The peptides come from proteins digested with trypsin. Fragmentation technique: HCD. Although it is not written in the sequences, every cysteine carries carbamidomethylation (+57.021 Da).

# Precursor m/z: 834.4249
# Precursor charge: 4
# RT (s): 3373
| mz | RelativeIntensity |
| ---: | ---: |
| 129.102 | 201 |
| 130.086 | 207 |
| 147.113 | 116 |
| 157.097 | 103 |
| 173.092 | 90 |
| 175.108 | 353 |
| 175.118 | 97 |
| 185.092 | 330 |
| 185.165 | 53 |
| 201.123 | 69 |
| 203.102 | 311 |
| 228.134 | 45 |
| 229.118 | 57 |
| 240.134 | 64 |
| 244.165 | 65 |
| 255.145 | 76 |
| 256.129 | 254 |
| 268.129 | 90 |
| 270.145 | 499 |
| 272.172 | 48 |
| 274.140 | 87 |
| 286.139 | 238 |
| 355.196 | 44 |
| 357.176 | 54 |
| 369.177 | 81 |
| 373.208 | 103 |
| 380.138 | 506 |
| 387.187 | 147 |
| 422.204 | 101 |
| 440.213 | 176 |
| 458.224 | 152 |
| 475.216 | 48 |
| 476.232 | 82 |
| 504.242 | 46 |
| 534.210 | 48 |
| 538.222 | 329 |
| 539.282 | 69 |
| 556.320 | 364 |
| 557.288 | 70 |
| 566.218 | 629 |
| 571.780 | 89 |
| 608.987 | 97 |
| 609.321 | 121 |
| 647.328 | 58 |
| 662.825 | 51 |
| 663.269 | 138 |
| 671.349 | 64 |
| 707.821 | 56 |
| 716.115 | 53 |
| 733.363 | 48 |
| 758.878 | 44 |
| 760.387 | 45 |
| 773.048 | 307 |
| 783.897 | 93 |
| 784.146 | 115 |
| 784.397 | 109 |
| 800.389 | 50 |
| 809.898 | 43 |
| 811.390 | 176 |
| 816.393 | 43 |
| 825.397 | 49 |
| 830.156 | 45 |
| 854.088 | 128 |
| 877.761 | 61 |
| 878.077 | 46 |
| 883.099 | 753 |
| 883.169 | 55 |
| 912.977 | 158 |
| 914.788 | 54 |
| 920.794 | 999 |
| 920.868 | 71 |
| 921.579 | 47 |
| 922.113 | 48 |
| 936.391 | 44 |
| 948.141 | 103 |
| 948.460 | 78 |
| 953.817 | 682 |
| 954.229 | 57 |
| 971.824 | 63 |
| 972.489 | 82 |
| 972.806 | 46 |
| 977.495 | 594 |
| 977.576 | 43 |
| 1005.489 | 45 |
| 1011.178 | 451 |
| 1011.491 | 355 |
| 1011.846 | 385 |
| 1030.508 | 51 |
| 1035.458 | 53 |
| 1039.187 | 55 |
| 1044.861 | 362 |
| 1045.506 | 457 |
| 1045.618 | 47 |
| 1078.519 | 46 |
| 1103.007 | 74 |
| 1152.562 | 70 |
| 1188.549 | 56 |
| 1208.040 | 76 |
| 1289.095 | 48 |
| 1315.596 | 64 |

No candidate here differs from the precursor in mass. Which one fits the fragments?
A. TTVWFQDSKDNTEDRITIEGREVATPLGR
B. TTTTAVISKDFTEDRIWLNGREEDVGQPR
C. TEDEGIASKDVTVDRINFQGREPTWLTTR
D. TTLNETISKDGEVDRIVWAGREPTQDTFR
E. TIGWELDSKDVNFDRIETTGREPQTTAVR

Option: B; peptide: TTTTAVISKDFTEDRIWLNGREEDVGQPR. The b and y ion matches total 4 for A, 20 for B, 1 for C, 3 for D and 2 for E.

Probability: 0.99
Explained peaks: y23^3+ (920.794) | y22^3+ (883.099) | y24^3+ (953.817) | y25^3+ (977.495) | y26^3+ (1011.178) | y5 (556.320) | y27^3+ (1044.861) | a2 (175.108) | b2-H2O (185.092) | b2 (203.102) | y19^3+ (773.048) | internal-TTA-H2O (256.129) | b3-H2O (286.139) | internal-VG-CO (129.102) | y20^3+ (811.390) | y15^2+ (912.977) | b5-H2O (458.224) | b4-H2O (387.187) | y21^3+ (854.088) | y15^3+ isotope (609.321) | y27^4+ isotope (784.146) | y27^4+ 2nd isotope (784.397) | internal-VG (157.097) | internal-TTAV (373.208) | y1 (175.118) | y15^3+ (608.987) | y27^4+ (783.897) | internal-TA (173.092) | y10^2+ (571.780) | internal-TTA (274.140) | b5 (476.232) | y2-NH3 (255.145) | b6-H2O (557.288) | internal-IS (201.123) | y6 (671.349) | y16^3+ (647.328) | y7 (800.389) | b15-NH3^2+ (825.397) | y2 (272.172) | internal-LN (228.134)